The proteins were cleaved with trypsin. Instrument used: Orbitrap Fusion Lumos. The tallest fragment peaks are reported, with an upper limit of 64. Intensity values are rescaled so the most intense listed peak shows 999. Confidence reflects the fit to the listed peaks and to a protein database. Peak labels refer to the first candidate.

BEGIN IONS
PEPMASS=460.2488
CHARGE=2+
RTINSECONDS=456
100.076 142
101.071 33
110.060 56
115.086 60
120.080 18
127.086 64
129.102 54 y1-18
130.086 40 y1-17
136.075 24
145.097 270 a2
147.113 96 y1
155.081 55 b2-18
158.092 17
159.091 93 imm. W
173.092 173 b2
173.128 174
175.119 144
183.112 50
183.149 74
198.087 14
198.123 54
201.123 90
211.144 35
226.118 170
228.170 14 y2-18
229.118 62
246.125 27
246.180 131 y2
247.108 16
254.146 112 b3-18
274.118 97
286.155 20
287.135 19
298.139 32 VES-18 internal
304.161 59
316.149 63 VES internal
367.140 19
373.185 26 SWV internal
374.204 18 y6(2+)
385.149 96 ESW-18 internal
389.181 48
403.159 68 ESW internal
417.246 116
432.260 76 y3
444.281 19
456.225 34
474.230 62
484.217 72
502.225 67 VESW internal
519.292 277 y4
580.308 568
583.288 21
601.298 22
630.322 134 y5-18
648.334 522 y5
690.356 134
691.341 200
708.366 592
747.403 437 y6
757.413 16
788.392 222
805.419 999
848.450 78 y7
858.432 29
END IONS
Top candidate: ATVESWVK
How sure: 99%
Formula: C42H66N10O13 | Mass error: +2.1 ppm | Backbone bonds with an ion: 7 of 7 | Precursor neutral mass: 918.483 Da
Likely co-fragmented peptide: LPQYLER [z=2] - 175.12 y1; 211.14 b2; 304.16 y2; 417.25 y3; 580.31 y4; 708.37 y5; 805.42 y6